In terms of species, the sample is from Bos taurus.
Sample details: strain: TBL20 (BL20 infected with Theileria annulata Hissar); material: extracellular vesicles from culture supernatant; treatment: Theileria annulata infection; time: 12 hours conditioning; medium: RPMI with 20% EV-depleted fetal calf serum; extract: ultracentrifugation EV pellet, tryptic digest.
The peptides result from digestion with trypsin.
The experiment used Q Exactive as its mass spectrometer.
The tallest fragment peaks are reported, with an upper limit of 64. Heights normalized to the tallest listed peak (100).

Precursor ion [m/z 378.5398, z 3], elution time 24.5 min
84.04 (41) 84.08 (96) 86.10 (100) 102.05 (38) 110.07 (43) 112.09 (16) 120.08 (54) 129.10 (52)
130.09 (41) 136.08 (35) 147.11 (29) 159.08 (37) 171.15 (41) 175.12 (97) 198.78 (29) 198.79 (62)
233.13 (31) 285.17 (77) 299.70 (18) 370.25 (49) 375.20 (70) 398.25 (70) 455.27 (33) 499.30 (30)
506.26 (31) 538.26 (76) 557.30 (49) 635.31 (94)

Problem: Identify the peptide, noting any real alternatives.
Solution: {"RQLTPYAER": "secure, 99%"}

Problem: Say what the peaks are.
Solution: {"imm E-H2O": 84.04, "imm L/I": 86.10, "imm E": 102.05, "imm R-NH3": 112.09, "imm Y": 136.08, "y1": 175.12, "b2": 285.17, "a3": 370.25, "y3": 375.20, "b3": 398.25, "b4": 499.30, "y4": 538.26, "y5": 635.31}

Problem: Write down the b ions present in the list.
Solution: b2, b3 and b4.

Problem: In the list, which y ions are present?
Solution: y1, y3, y4 and y5.

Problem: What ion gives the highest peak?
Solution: What appears at m/z 86.10 is imm L/I, namely the immonium ion of leucine or isoleucine.

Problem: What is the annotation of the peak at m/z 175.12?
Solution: At m/z 175.12: y1, corresponding to the last residue (R), charge 1+.